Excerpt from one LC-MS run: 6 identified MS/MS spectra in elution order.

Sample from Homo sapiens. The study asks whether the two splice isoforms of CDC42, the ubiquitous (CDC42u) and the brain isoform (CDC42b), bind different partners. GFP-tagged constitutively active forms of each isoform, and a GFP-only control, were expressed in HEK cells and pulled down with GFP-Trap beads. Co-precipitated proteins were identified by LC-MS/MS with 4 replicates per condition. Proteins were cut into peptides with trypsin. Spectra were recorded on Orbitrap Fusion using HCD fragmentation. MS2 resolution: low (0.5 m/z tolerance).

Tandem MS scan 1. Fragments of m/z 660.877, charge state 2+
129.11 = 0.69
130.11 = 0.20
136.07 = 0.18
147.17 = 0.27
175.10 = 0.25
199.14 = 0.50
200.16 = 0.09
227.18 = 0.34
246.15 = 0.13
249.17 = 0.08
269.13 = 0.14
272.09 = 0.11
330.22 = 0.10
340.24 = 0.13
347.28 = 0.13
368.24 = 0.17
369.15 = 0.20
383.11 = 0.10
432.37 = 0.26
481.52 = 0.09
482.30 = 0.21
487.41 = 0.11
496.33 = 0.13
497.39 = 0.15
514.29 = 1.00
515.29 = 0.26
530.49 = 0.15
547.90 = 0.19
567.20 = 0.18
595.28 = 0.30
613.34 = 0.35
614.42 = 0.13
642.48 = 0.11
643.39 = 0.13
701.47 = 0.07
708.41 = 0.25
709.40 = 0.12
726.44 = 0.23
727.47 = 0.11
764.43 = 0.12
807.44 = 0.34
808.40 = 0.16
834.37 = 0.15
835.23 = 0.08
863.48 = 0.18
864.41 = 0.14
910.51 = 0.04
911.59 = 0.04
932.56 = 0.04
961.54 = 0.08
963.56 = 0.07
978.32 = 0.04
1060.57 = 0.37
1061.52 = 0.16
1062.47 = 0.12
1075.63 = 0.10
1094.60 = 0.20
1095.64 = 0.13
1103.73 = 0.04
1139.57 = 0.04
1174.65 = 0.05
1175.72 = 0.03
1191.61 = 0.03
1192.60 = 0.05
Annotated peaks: 129.11 = y1-H2O; 147.17 = y1; 199.14 = a2; 227.18 = b2; 246.15 = y2; 330.22 = b3; 432.37 = y8++; 496.33 = y9++ or y5-H2O; 514.29 = y5; 515.29 = y5 iso1; 547.90 = y10++; 567.20 = a5; 595.28 = b5; 613.34 = y6; 614.42 = y6 iso1; 708.41 = b6; 726.44 = y7; 727.47 = y7 iso1; 807.44 = b7; 808.40 = b7 iso1; 863.48 = y8; 961.54 = b9; 1075.63 = b10; 1094.60 = y10; 1095.64 = y10 iso1; 1174.65 = b11; 1175.72 = b11 iso1
Call: LICQHIVPGNVK, 90%

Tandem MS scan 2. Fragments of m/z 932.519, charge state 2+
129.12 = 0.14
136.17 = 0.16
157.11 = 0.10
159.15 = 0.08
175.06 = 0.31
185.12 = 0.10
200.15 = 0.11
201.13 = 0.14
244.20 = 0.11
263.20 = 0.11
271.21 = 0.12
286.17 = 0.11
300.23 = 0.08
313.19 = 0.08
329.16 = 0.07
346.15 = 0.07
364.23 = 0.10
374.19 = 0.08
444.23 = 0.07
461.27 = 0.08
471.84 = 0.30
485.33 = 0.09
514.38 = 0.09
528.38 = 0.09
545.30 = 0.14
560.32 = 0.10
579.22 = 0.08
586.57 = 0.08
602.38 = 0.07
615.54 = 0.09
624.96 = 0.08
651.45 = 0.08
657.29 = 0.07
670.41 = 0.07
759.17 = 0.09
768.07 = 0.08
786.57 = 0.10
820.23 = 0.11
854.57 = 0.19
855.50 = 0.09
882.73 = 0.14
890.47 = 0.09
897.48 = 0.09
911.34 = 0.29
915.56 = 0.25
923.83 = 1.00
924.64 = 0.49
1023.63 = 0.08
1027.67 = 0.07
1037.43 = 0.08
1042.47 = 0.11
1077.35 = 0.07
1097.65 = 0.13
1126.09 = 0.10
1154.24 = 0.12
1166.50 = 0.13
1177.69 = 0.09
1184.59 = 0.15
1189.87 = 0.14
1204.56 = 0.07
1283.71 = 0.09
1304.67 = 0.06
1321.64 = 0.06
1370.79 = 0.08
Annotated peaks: 136.17 = Y immonium; 157.11 = y1-H2O; 175.06 = y1; 263.20 = b2; 286.17 = y3-NH3; 346.15 = b3-H2O; 364.23 = b3; 444.23 = y5-NH3; 461.27 = y5; 471.84 = y9++; 560.32 = y6; 786.57 = y8; 923.83 = prec-H2O++; 1097.65 = y11-NH3; 1184.59 = y12-NH3; 1283.71 = y13-NH3; 1304.67 = b12; 1370.79 = y14-NH3
Call: VYTLSVSGDRLIVGTAGR, 90%

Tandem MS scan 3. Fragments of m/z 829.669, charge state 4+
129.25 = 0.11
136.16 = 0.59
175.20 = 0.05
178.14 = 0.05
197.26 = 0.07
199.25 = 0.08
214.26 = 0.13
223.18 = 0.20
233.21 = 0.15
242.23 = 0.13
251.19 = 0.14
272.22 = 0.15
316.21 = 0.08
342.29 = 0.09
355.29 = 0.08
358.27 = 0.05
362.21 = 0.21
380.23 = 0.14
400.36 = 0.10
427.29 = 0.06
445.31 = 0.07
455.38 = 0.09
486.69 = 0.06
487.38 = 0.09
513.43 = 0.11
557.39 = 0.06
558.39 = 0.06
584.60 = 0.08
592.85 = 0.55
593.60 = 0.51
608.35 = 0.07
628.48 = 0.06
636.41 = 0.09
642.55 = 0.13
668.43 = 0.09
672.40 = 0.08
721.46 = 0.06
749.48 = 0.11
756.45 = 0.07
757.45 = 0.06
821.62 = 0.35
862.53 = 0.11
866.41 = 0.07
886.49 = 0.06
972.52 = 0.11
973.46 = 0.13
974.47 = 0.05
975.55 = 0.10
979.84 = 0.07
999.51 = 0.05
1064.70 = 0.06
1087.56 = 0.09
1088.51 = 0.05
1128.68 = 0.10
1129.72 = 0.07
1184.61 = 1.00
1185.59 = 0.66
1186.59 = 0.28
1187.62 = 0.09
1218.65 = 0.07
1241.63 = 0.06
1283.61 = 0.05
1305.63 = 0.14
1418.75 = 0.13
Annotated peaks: 136.16 = Y immonium; 175.20 = y1; 223.18 = a2; 233.21 = b2-H2O; 251.19 = b2; 272.22 = y2; 362.21 = b3-H2O; 380.23 = b3; 400.36 = y3; 513.43 = y4; 592.85 = y10++; 608.35 = b5; 628.48 = y5; 642.55 = y11++; 721.46 = b6; 756.45 = y6; 972.52 = y8; 1064.70 = y19++; 1087.56 = y9; 1088.51 = y9 iso1; 1128.68 = y20++; 1184.61 = y10; 1185.59 = y10 iso1; 1241.63 = y22++; 1283.61 = y11
Call: YSEIDIILLKGDVEEDEAVPDSEQDIKPR, 99%

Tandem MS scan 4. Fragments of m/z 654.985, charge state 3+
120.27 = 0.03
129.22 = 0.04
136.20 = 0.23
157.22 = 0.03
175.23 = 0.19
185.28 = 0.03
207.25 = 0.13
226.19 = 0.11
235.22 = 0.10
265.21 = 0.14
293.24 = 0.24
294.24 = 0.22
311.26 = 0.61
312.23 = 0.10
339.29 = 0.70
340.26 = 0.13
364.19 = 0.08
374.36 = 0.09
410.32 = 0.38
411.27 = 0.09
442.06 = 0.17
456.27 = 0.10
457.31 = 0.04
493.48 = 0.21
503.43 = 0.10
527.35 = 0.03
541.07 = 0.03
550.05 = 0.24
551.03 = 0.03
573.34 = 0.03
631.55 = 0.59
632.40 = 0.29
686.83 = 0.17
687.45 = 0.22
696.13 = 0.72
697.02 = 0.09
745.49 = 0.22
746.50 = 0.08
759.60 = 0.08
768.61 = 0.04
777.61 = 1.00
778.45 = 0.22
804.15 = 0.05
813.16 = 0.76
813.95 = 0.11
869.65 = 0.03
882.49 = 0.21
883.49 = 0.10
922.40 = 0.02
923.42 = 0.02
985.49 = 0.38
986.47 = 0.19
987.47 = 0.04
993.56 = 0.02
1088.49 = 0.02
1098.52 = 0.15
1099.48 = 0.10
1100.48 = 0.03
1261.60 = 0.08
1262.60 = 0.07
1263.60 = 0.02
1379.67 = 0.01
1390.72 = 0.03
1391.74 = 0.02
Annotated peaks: 136.20 = Y immonium; 157.22 = y1-H2O; 175.23 = y1; 226.19 = b2; 311.26 = a3; 339.29 = b3; 374.36 = y3; 410.32 = b4; 411.27 = b4 iso1; 442.06 = y7++; 493.48 = y8++; 503.43 = y4; 550.05 = y9++; 573.34 = b5; 631.55 = y10++; 696.13 = y11++; 745.49 = y6; 746.50 = y6 iso1; 768.61 = y12-H2O++; 777.61 = y12++; 804.15 = y13-H2O++; 813.16 = y13++; 869.65 = y14++; 882.49 = y7; 883.49 = y7 iso1; 985.49 = y8; 986.47 = y8 iso1; 1098.52 = y9; 1099.48 = y9 iso1; 1261.60 = y10; 1262.60 = y10 iso1; 1390.72 = y11; 1391.74 = y11 iso1
Call: [-17.0265]-QNIAYEYLCHLEEAKR, 90%

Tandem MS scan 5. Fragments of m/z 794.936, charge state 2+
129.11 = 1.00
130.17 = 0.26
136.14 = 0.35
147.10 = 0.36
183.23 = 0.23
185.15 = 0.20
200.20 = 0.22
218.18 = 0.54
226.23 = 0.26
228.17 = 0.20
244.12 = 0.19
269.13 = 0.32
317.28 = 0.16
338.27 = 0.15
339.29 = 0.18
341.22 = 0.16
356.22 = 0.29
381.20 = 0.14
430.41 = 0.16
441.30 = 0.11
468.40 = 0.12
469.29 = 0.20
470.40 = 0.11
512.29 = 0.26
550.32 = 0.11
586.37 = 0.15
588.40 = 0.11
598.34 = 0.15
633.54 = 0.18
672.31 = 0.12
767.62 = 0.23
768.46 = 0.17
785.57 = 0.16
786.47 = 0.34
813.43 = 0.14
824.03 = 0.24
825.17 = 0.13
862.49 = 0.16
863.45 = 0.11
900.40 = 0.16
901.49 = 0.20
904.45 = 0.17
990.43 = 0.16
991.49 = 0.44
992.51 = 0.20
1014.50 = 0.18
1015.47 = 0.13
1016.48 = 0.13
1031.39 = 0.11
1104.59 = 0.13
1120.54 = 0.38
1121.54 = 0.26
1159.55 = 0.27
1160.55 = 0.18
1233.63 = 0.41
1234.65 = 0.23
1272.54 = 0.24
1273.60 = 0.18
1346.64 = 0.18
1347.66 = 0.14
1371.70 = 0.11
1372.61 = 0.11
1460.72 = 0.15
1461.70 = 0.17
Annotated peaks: 129.11 = y1-H2O; 147.10 = y1; 200.20 = y2-H2O; 218.18 = y2; 317.28 = y3; 338.27 = b3-H2O; 339.29 = b3-NH3; 356.22 = b3; 430.41 = y4; 441.30 = a4; 469.29 = b4; 598.34 = b5; 862.49 = y8; 863.45 = y8 iso1; 991.49 = y9; 992.51 = y9 iso1; 1120.54 = y10; 1121.54 = y10 iso1; 1159.55 = b10; 1160.55 = b10 iso1; 1233.63 = y11; 1234.65 = y11 iso1; 1272.54 = b11; 1273.60 = b11 iso1; 1346.64 = y12; 1347.66 = y12 iso1; 1371.70 = b12; 1372.61 = b12 iso1; 1460.72 = y13
Call: KNILEESLCELVAK, 90%

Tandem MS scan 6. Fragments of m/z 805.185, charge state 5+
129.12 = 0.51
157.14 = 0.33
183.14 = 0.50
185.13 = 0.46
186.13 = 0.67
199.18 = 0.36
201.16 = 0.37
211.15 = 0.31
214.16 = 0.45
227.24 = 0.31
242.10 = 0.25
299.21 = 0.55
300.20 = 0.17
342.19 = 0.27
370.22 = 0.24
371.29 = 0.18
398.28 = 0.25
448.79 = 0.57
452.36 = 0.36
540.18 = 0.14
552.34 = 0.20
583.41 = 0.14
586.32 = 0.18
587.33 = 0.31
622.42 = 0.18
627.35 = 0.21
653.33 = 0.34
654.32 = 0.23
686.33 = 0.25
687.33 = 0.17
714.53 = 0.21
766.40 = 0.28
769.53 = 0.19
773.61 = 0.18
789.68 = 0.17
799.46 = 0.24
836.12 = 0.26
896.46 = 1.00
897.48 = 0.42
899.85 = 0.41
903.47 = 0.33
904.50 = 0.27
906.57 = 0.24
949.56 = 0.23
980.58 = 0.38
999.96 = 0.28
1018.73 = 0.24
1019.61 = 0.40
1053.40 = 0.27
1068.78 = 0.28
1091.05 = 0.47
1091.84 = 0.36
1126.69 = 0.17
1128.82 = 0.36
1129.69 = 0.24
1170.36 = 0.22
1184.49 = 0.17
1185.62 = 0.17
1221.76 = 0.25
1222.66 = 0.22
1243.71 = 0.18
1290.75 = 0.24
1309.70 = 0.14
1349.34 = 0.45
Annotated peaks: 129.12 = y1-H2O; 157.14 = a2; 185.13 = b2; 299.21 = b3; 370.22 = a4; 398.28 = b4; 452.36 = y9++; 552.34 = y6; 622.42 = b6-NH3; 653.33 = y7; 766.40 = y8; 903.47 = y9; 980.58 = y28+++; 999.96 = y18++; 1091.05 = y31+++; 1128.82 = y32+++; 1221.76 = y23++
Call: LANVQLLDTDGGFVHSDGAISCHDMFDFLHLTGGGYAK, 90%